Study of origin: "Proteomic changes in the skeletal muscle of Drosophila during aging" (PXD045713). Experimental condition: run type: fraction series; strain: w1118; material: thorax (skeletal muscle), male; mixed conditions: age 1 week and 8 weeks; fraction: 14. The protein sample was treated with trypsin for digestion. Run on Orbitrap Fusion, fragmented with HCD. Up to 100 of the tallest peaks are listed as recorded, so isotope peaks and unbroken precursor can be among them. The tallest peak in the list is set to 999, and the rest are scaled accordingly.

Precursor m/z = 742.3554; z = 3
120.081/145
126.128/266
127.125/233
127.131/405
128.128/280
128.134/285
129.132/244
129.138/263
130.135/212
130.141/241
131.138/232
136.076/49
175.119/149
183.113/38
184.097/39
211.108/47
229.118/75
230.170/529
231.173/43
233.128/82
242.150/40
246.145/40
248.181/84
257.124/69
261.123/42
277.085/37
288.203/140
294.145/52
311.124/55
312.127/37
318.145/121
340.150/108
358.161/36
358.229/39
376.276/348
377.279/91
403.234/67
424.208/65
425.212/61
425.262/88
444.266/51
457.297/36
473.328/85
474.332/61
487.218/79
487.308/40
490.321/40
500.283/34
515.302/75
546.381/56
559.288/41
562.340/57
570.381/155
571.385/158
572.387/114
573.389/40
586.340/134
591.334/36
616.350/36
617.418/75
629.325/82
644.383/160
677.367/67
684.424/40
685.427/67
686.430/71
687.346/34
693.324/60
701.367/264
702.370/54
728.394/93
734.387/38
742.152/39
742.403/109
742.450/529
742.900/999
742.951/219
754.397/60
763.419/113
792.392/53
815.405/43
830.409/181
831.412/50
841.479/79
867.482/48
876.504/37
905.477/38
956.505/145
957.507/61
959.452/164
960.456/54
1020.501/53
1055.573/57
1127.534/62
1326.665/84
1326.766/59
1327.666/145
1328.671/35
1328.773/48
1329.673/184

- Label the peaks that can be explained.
  cleaved tag 230.17, tag reporter 127.13, tag reporter 128.13, tag reporter 128.13, tag reporter 126.13, b5 701.37, tag reporter 129.14, tag reporter 129.13, tag reporter 130.14, tag reporter 127.13, tag reporter 131.14, tag reporter 130.14, b6 830.41, b7 959.45, y1 175.12, y8-CH4SO 956.51, y2 288.20, b4 586.34, y6-CH4SO 728.39, y5-CH4SO 629.33, y7-CH4SO 841.48, b3 515.30, y8-CH4SO 13C 957.51, y5 693.32, y9-CH4SO 1055.57, b5 13C 702.37, b7 13C 960.46, y6 792.39, y8 1020.50, b2 444.27, b6 13C 831.41, cleaved tag 13C 231.17, a3 487.31, y7 905.48, y4-CH4SO 500.28

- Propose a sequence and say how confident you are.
  [TMT6plex]-VDAADEEM[Oxidation]VDLVEM[Oxidation]EIR, probability 99%

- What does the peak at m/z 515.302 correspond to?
  mz=515.302; ion=b3; description=the first 3 residues (VDA), charge 1+

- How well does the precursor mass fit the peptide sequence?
  The calculated m/z is 742.3553, so the error is +0.1 ppm.